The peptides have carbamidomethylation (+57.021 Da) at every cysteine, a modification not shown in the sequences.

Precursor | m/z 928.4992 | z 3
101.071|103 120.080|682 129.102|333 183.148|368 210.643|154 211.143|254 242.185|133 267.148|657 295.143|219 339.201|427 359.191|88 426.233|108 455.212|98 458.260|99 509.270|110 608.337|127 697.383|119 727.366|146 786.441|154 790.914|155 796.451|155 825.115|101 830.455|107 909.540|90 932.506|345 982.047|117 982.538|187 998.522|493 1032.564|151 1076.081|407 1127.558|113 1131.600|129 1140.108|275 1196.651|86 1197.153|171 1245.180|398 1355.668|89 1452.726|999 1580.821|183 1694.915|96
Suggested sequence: FFPLQSTVAVIKPEVEPDQQEIIR (prob. 99%)
Modifications: none; Bond coverage: 13 of 23; Neutral mass: 2782.476 Da; Residues whose order the peaks leave open: A9-I11, E14-V15, P17-D18, Q19-R24
Assignments: y6 at 786.441; y8 at 998.522; y9 at 1127.558; y11 at 1355.668; y12 at 1452.726; y13 at 1580.821; y13²⁺ at 790.914; y16²⁺ at 932.506; y17²⁺ at 982.047; y18²⁺ at 1032.564; y19²⁺ at 1076.081; y20²⁺ at 1140.108; y21²⁺ at 1196.651; y22²⁺ at 1245.180; y22³⁺ at 830.455; b2 at 295.143; y20-NH3²⁺ at 1131.600; a2 at 267.148; int. PL-CO at 183.148; int. PL at 211.143; int. IK at 242.185; int. PLQ at 339.201; int. STVA at 359.191; int. PLQS at 426.233; int. PEVE at 455.212; Imm-Q at 101.071; Imm-F at 120.080; y21²⁺ isotope at 1197.153

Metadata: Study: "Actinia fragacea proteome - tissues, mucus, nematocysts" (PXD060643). Taxon: Actinia fragacea. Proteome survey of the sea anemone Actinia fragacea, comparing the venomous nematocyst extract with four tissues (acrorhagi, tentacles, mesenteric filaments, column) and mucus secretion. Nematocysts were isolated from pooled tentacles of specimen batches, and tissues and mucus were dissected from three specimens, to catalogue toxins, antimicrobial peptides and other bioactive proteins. Proteolysis was carried out with trypsin. The spectra come from Q Exactive HF, and fragmentation was by HCD.